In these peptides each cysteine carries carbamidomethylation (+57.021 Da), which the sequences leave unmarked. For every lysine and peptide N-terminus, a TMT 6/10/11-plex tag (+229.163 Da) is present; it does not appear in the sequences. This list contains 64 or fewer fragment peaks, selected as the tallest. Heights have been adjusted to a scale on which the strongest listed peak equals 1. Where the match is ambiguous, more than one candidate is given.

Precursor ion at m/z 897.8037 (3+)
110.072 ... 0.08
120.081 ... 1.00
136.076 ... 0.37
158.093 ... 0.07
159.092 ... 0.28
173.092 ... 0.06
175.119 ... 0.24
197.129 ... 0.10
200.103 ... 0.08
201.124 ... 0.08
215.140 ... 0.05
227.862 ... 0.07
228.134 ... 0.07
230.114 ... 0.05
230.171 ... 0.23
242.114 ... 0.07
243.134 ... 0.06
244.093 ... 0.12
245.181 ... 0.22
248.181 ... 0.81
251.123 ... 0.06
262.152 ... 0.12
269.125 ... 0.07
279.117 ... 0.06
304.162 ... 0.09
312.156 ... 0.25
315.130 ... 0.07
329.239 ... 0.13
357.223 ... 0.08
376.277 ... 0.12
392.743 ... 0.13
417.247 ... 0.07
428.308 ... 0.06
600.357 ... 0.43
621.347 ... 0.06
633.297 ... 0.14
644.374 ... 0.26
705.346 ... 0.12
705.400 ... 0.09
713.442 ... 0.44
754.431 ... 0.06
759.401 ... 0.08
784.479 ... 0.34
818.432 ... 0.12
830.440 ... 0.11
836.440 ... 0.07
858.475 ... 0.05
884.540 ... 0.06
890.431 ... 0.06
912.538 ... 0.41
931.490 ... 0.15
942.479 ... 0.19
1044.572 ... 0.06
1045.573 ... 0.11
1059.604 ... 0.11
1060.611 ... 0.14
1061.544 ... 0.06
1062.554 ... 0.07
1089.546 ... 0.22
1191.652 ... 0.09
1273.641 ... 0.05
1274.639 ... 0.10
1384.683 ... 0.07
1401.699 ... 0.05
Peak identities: y1 +R (175.119), y2 +E (304.162), y3 +L (417.247), y5 +QV (644.374), y6 +D (759.401), y7 +A (830.440), y8 +T (931.490), y9 +L (1044.572), y11 +ND (1273.641), y12 +Q (1401.699), b1 +V (329.239), b2 +V (428.308), b4 +GD (600.357), b5 +L (713.442), b6 +A (784.479), b7 +Q (912.538), b8 +F (1059.604), y1-NH3 (158.093), y12-NH3 (1384.683), a7 (884.540), TA internal (173.092), LT-H2O internal (197.129), AQ internal (200.103), LT internal (215.140), VQ internal (228.134), LE internal (243.134), DQ internal (244.093), FM-CO internal (251.123), FM internal (279.117), ADQ internal (315.130), F immonium (120.081), whole tag (230.171), y9 isotope (1045.573), b8 isotope (1060.611), y11 isotope (1274.639)
Call: VVGDLAQFMVQNDLTADQVLER with an M+1 precursor (prob. 0.90)
PTMs: only the fixed ones; Theoretical neutral mass: 2689.3948 Da; Matched intensity: 57%; Bond coverage: 17 of 21; Order taken from the database: G3-D4, M9-V10, N12-D13, Q18-V19

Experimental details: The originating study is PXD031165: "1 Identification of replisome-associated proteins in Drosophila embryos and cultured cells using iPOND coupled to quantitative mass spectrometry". The sample derives from Drosophila melanogaster. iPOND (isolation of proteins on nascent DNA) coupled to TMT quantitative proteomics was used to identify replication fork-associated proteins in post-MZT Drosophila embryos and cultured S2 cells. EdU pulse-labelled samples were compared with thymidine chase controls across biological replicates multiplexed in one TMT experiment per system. Sample conditions: extract: iPOND streptavidin pull-down of EdU-labelled nascent chromatin; multiplexed conditions: EdU pulse and thymidine chase replicates. Protein digestion was performed with trypsin. Fragmentation method: HCD.